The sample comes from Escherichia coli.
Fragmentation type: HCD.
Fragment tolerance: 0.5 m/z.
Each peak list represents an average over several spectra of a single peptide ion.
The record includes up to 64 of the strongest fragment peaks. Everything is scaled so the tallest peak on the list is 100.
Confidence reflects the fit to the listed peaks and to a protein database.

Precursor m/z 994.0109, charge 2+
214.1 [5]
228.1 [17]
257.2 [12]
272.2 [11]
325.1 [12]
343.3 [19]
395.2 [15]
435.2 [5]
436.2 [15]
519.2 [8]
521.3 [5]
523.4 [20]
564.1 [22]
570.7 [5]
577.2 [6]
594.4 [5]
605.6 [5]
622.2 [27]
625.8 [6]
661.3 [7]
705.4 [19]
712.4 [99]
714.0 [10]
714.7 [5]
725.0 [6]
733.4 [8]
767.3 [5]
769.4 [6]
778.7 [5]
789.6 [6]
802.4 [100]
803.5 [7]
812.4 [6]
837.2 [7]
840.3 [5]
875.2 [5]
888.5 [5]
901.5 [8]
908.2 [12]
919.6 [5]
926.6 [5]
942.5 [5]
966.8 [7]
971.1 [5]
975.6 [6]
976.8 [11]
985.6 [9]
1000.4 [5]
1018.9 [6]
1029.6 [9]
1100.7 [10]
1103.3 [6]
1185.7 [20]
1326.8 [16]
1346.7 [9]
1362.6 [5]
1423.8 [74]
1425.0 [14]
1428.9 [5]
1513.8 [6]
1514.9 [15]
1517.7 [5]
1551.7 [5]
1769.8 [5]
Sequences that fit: {"Q[Gln->pyro-Glu]PVQQPPEAQVPPQHAPR": "99%"}
Formula: C88H135N27O26
Calculated monoisotopic mass: 1986.0072 Da
Intensity explained: 54%
Bonds covered: 10 of 17
Order not fixed by the main ion series: Q1-Q4, P7-E8, P13-H15, P17-R18
Ions assigned: 272.2 is y2, 343.3 is y3, 436.2 is b4, 661.3 is b6, 705.4 is y6, 712.4 is y13²⁺, 802.4 is y7, 803.5 is y7 iso1, 901.5 is y8, 1029.6 is y9, 1100.7 is y10, 1185.7 is b11, 1326.8 is y12, 1362.6 is b13-NH3, 1423.8 is y13, 1425.0 is y13 iso1, 1551.7 is y14